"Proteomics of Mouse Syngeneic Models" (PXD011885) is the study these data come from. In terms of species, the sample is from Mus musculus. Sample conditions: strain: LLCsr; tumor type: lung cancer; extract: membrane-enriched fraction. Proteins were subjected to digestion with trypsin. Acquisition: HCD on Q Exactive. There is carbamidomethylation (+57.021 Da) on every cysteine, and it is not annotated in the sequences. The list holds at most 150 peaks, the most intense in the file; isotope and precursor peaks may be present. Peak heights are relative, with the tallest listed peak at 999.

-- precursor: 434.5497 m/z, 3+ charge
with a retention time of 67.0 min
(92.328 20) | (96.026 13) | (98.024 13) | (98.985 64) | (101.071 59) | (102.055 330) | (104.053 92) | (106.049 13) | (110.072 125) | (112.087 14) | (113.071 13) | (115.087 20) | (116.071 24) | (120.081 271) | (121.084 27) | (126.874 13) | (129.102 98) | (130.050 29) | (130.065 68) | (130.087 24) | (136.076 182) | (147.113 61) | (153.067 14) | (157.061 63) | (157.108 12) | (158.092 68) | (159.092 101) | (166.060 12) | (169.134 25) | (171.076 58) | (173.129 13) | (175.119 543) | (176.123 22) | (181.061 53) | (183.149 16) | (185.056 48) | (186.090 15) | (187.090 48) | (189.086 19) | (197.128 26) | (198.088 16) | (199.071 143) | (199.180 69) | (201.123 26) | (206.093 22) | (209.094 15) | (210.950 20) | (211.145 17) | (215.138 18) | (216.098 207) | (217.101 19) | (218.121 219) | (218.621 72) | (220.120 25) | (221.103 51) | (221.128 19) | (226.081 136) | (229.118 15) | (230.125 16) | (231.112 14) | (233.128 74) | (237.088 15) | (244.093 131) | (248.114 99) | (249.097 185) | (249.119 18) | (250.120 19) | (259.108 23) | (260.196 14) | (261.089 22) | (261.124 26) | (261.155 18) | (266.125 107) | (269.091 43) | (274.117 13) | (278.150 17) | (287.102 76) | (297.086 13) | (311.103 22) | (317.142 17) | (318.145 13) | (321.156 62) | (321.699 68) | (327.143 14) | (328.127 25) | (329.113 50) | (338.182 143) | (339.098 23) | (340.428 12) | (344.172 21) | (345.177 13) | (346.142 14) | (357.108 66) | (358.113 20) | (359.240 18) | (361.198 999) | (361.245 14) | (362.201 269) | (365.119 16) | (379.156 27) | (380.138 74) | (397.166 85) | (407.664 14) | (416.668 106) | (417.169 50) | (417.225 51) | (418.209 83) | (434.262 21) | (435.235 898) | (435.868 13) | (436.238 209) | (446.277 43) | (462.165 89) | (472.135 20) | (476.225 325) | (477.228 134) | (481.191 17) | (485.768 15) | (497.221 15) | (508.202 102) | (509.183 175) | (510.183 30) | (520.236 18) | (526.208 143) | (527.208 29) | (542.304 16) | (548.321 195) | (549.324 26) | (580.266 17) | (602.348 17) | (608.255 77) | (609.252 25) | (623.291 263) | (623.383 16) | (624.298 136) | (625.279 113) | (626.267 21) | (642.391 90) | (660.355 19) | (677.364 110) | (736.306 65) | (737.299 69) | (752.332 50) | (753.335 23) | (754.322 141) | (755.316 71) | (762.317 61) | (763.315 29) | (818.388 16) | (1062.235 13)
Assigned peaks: a1 101.071, immonium E 102.055, immonium M 104.053, immonium H 110.072, immonium R-NH3 112.087, immonium Y 136.076, y1-H2O 157.108, y1-NH3 158.092, y1 175.119, y1 iso1 176.123, y3 2+ 218.121, y3 2+ iso1 218.621, b2-H2O 248.114, b2-NH3 249.097, b2-H2O iso1 249.119, b2 266.125, y2-NH3 321.156, y2 338.182, b3-H2O 379.156, b3-NH3 380.138, b3 397.166, y3-H2O 417.225, y3-NH3 418.209, int(HMEV) 497.221, b4-H2O 508.202, b4-NH3 509.183, b4-NH3 iso1 510.183, b4 526.208, b4 iso1 527.208, y4 548.321, y4 iso1 549.324, b5-NH3 608.255, b5 625.279, y5 677.364, b6-H2O 736.306, b6-NH3 737.299, b6 754.322
Leading candidate: QHMEVELPYR
Confidence: high
Close rivals: none in contention
PTMs: none
Error: +3.0 ppm
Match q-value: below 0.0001
Source protein: Sphingosine-1-phosphate phosphatase 1 (Sgpp1, Q9JI99)